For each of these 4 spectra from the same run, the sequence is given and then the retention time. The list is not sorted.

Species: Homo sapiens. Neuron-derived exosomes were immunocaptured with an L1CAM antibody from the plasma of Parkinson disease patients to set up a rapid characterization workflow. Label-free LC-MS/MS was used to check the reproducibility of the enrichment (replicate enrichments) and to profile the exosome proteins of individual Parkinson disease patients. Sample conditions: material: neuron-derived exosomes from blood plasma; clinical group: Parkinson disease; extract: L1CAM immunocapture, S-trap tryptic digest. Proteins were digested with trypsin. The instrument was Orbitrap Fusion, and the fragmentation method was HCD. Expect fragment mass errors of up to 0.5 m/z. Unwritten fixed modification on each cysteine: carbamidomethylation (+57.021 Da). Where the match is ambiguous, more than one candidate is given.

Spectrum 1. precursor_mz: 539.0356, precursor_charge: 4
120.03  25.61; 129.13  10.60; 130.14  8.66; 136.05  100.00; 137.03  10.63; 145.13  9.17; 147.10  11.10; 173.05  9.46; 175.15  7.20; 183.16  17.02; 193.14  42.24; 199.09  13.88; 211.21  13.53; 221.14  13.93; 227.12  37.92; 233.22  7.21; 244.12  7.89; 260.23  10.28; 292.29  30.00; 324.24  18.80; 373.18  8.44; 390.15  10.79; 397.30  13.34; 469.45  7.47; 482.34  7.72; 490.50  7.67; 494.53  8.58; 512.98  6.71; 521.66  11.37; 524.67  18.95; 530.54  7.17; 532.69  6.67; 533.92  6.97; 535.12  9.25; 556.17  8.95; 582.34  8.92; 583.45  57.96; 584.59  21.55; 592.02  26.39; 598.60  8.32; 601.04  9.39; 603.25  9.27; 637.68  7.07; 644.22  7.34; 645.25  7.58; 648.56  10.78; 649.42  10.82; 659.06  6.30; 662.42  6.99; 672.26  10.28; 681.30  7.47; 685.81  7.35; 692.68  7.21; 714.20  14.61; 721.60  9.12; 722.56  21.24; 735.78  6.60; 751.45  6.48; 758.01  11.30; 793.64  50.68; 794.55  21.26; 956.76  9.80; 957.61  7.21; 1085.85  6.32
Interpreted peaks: 136.05 immonium Y; 583.45 y5; 793.64 y7; 193.14 a2; 292.29 b3 or y5²⁺; 592.02 y10²⁺; 584.59 y5 isotope; 794.55 y7 isotope; 221.14 b2; 397.30 y7²⁺; 147.10 y1; 129.13 y1-H2O; 260.23 y2; 956.76 y8; 373.18 y3; 469.45 y4-NH3; 957.61 y8 isotope; 662.42 b7-H2O; 1085.85 y9
Peptide call: GYATTADGYAPEYPLPLIIK
ID confidence: 0.99
RT (min): 122.0

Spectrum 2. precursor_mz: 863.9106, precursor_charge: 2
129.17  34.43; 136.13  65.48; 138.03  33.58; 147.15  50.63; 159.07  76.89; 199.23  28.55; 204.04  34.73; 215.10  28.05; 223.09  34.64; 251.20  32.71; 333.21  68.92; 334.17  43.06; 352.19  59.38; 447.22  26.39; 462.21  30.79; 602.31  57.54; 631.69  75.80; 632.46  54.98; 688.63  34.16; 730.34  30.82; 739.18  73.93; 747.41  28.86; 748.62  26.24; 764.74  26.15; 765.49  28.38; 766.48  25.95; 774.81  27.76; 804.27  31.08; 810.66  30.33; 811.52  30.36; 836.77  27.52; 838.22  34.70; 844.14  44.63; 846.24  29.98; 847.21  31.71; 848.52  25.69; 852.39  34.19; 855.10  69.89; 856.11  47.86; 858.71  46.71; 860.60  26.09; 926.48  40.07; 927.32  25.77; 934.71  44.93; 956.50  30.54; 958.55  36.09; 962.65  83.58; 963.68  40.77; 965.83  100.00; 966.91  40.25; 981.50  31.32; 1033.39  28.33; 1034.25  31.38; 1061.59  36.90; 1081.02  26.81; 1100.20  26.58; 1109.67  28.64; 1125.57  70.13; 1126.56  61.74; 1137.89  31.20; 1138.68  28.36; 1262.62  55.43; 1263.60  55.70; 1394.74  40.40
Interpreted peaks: 962.65 y8; 159.07 immonium W; 739.18 y12²⁺; 1125.57 y9; 855.10 precursor-H2O²⁺; 333.21 y2; 136.13 immonium Y; 1126.56 y9 isotope; 352.19 b3; 602.31 b5; 1262.62 y10; 147.15 y1; 963.68 y8 isotope; 1394.74 b12; 223.09 a2; 129.17 y1-H2O; 852.39 b7; 688.63 y11²⁺; 251.20 b2; 981.50 b8; 462.21 y3; 747.41 b6-H2O; 1109.67 b9; 765.49 b6; 447.22 b4-H2O
Peptide call: SYTIHYSEQGVEWK
ID confidence: 0.99
RT (min): 80.1

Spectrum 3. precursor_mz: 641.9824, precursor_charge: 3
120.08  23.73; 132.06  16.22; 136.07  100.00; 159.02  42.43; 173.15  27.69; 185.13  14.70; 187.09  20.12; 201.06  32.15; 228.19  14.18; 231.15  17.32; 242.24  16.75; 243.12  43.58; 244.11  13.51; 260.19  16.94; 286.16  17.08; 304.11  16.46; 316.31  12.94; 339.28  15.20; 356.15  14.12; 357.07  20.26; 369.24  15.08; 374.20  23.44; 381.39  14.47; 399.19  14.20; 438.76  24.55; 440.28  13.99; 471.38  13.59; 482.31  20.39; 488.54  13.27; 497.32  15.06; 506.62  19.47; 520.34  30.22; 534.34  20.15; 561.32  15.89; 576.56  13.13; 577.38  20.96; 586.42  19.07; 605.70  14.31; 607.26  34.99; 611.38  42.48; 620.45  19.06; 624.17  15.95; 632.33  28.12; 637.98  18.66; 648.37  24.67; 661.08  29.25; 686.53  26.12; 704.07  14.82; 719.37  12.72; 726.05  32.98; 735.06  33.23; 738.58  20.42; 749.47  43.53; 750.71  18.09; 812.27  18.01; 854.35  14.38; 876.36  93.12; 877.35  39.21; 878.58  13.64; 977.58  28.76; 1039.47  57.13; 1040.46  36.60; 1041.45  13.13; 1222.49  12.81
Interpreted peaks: 136.07 immonium Y; 876.36 b7; 1039.47 b8; 611.38 b10-H2O²⁺; 877.35 b7 isotope; 1040.46 b8 isotope; 201.06 b3²⁺; 520.34 b8²⁺; 632.33 b5; 438.76 b7²⁺; 374.20 y3; 586.42 y5; 620.45 b10²⁺; 286.16 b2-H2O; 260.19 y2; 242.24 y2-H2O; 304.11 b2; 132.06 y1; 561.32 b4; 381.39 b6²⁺; 356.15 y3-H2O; 719.37 b12²⁺
Peptide call: RM[Oxidation]PCAEDYLSVVLNQL
ID confidence: 0.99
RT (min): 127.5

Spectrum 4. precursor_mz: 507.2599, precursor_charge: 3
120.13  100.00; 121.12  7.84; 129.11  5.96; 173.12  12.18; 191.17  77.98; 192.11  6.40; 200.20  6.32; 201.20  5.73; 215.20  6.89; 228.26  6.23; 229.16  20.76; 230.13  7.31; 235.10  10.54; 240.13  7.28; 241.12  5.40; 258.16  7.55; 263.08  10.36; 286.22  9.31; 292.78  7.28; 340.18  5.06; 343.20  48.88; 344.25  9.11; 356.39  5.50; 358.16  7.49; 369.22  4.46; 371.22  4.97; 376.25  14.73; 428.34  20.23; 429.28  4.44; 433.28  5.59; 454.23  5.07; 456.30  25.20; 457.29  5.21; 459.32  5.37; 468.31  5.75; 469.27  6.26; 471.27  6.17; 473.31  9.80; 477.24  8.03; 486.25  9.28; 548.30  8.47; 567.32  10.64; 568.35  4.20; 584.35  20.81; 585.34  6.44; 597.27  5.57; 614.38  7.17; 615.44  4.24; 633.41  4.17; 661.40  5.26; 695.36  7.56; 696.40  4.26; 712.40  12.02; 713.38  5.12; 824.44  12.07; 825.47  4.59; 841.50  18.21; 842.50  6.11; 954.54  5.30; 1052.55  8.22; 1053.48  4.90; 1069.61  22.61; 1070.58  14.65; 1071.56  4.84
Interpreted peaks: 120.13 immonium F; 191.17 y2; 343.20 b3; 456.30 b4; 1069.61 b9; 584.35 b5; 229.16 b2; 428.34 a4; 841.50 b7; 1070.58 b9 isotope; 173.12 y2-H2O; 824.44 b7-NH3; 712.40 b6; 567.32 b5-NH3; 286.22 y3-H2O; 548.30 y5-H2O; 1052.55 b9-NH3; 585.34 b5 isotope; 842.50 b7 isotope; 433.28 y4-H2O; 954.54 b8; 661.40 y6-H2O; 457.29 b4 isotope; 713.38 b6 isotope; 1053.48 b9-NH3 isotope; 825.47 b7-NH3 isotope; 568.35 b5-NH3 isotope
Peptide call: LDNLQQEIDFLTA
ID confidence: 0.99
RT (min): 130.3